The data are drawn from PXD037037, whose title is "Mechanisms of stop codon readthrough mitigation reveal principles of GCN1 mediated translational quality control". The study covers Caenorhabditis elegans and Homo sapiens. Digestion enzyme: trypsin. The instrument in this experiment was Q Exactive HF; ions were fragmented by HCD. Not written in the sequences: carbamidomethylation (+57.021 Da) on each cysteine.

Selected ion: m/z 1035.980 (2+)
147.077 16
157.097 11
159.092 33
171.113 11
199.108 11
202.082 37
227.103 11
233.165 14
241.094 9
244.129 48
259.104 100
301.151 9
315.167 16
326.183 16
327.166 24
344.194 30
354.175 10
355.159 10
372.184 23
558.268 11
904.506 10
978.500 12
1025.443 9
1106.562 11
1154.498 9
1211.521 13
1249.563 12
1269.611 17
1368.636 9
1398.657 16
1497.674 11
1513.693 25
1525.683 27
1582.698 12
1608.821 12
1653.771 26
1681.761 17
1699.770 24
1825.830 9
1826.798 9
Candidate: SNGLWDEYQRFEGVSGVAG
ID confidence: 99%
Runners-up: none
PTMs: none | Elemental formula: C91H131N25O31 | Theoretical neutral mass: 2069.9443 Da | Cleavages seen: 14 of 18
Ion assignments:
m/z 147.077: y2
m/z 157.097: int. GV
m/z 159.092: immonium W
m/z 171.113: int. GL
m/z 202.082: b2
m/z 241.094: b3-H2O
m/z 244.129: int. GVS
m/z 259.104: b3
m/z 301.151: int. GVSG
m/z 315.167: int. SGVA
m/z 344.194: a4
m/z 354.175: b4-H2O
m/z 355.159: b4-NH3
m/z 372.184: b4
m/z 558.268: b5
m/z 978.500: y10
m/z 1106.562: y11
m/z 1249.563: b10
m/z 1269.611: y12
m/z 1398.657: y13
m/z 1497.674: a12
m/z 1513.693: y14
m/z 1525.683: b12
m/z 1582.698: b13
m/z 1653.771: a14
m/z 1681.761: b14
m/z 1699.770: y15
m/z 1825.830: b16